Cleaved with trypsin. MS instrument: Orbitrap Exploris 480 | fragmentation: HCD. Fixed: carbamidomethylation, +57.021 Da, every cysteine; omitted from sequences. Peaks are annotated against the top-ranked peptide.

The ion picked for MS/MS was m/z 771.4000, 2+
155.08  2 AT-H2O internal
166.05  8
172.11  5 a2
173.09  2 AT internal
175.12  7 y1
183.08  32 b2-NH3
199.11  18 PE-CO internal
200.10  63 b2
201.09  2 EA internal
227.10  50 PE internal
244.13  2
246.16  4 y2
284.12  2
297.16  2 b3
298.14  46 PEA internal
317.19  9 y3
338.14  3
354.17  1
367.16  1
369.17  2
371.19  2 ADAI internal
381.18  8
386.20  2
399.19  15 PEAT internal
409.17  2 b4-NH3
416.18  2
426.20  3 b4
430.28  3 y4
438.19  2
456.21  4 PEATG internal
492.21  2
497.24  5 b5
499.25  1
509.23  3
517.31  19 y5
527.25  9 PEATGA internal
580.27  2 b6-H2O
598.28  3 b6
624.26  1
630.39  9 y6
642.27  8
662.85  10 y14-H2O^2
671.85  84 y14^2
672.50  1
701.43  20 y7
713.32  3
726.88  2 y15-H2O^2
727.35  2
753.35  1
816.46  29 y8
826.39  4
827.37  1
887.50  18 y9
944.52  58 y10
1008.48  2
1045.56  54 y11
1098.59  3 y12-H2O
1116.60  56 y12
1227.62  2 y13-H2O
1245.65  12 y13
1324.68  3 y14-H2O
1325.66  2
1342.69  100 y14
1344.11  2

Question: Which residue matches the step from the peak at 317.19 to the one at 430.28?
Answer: Observed 113.09, residue mass 113.08, matched to leucine or isoleucine (L/I).

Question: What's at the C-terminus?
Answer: Arginine (R)

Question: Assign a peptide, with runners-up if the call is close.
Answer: AQPEATGADAISLAAR
Estimated confidence: secure, 99%

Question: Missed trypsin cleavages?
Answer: No site was missed.

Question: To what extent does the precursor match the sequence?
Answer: The computed m/z is 771.3995; the error is therefore +0.6 ppm.